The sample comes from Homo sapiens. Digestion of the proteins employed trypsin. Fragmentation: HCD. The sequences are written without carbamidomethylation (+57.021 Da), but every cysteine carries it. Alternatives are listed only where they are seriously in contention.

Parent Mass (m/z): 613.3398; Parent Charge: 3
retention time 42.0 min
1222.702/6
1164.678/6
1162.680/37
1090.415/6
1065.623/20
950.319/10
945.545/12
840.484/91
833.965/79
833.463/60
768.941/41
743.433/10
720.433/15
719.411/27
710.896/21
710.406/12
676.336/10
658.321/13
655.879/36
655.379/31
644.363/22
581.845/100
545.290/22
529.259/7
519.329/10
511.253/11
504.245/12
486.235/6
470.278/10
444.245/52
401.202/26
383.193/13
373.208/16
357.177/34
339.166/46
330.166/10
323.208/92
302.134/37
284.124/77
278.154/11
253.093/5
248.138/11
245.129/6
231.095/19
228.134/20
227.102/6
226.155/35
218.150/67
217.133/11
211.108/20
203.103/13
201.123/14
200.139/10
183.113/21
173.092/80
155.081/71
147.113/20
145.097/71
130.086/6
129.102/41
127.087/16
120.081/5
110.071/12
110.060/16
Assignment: ATEVQFPPKPVVTPEAK (prob. 0.99)
Monoisotopic mass: 1836.9985 Da; Precursor mass error: -0.5 ppm; Share of listed intensity explained: 90%; Backbone bonds with an ion: 13 of 16; Protein: Serine/threonine-protein kinase tousled-like 2 (TLK2, Q86UE8); Position in protein: 699-715; Organism: Homo sapiens; Observed mass: 1836.998 Da; Residues whose order the peaks leave open: A1-T2, P8-K9, P14-E15
Annotation: y1 = 147.113, y2 = 218.150, y4 = 444.245, y5 = 545.290, y6 = 644.363, y7 = 743.433, y8 = 840.484, y10 = 1065.623, y11 = 1162.680, y11++ = 581.845, y12++ = 655.379, y13++ = 719.411, y14++ = 768.941, y15++ = 833.463, b2 = 173.092, b3 = 302.134, b4 = 401.202, b5 = 529.259, b6 = 676.336, y1-H2O = 129.102, y1-NH3 = 130.086, y2-H2O = 200.139, y2-NH3 = 201.123, y3-NH3 = 330.166, y13-H2O++ = 710.406, y13-NH3++ = 710.896, b2-H2O = 155.081, b3-H2O = 284.124, b4-H2O = 383.193, b5-H2O = 511.253, b6-H2O = 658.321, a2 = 145.097, a4 = 373.208, int(TE-CO) = 203.103, int(FP-CO) = 217.133, int(PK) = 226.155, int(PE) = 227.102, int(VQ) = 228.134, int(TE) = 231.095, int(FP) = 245.129, int(PPK) = 323.208, int(EVQ-H2O) = 339.166, int(EVQ) = 357.177, int(FPPK) = 470.278, int(EVQF) = 504.245, int(PPKPV) = 519.329, Imm-F = 120.081, y12++ iso1 = 655.879, y15++ iso1 = 833.965